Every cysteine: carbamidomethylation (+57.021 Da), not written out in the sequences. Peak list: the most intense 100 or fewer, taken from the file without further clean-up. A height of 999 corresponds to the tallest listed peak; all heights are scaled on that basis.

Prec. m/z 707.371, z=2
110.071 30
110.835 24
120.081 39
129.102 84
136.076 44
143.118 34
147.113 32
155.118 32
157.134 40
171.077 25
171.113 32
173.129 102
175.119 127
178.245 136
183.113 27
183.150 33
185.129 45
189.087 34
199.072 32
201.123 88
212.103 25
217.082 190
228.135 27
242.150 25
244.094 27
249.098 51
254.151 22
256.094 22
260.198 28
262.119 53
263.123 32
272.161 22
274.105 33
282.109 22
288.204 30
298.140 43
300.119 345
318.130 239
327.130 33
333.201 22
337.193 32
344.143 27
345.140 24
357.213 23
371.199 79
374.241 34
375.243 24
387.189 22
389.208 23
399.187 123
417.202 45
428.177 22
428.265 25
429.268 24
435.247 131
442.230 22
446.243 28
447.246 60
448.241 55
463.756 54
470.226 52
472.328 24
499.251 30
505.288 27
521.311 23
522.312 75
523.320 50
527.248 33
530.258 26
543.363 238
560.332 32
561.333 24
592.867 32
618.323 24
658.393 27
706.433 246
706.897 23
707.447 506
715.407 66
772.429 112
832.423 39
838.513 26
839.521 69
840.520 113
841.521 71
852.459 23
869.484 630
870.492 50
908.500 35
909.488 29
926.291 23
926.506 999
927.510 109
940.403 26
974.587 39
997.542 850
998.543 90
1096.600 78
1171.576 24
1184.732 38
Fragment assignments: 175.119 [y1+ +R]; 288.204 [y2+ +L]; 472.328 [y4+ +AI]; 543.363 [y5+ +A]; 658.393 [y6+ +D]; 715.407 [y7+ +G]; 772.429 [y8+ +G]; 869.484 [y9+ +P]; 435.247 [y9++]; 926.506 [y10+ +G]; 463.756 [y10++]; 997.542 [y11+ +A]; 1096.600 [y12+ +V]; 217.082 [b2+ +TD]; 318.130 [b3+ +T]; 417.202 [b4+ +V]; 852.459 [y9-NH3+]; 908.500 [y10-H2O+]; 909.488 [y10-NH3+]; 199.072 [b2-H2O+]; 300.119 [b3-H2O+]; 399.187 [b4-H2O+]; 470.226 [b5-H2O+]; 527.248 [b6-H2O+]; 189.087 [a2+]; 143.118 [internal VA-CO]; 157.134 [internal AI-CO]; 171.113 [internal VA]; 173.129 [internal TV-CO]; 183.113 [internal TV-H2O]; 185.129 [internal AI]; 201.123 [internal TV]; 212.103 [internal GPG]; 228.135 [internal VAG]; 244.094 [internal GDA]; 254.151 [internal TVA-H2O]; 272.161 [internal TVA]; 327.130 [internal PGGD]; 387.189 [internal DTVA]; 870.492 [y9+ isotope]; 927.510 [y10+ isotope]; 998.543 [y11+ isotope]
Sequence: TDTVAGPGGDAAILR
Assignment confidence: 99%
Alternative assignments: none close
Matched intensity: 65%
Bond coverage: 12 of 14
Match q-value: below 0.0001
Order not fixed by the main ion series: T1-D2, A12-I13

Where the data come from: Sample organism: Moorella thermoacetica ATCC 39073. Proteins extracted with 1% SDS and 8 M urea, sonicated, trypsin digested, C18 spin column cleanup; EASY-nano-LC 1200 coupled to Orbitrap Fusion Lumos, DDA, label-free. Sample details: strain: ATCC 39073. Digestion enzyme: trypsin. Which instrument and fragmentation? Orbitrap Fusion Lumos and HCD.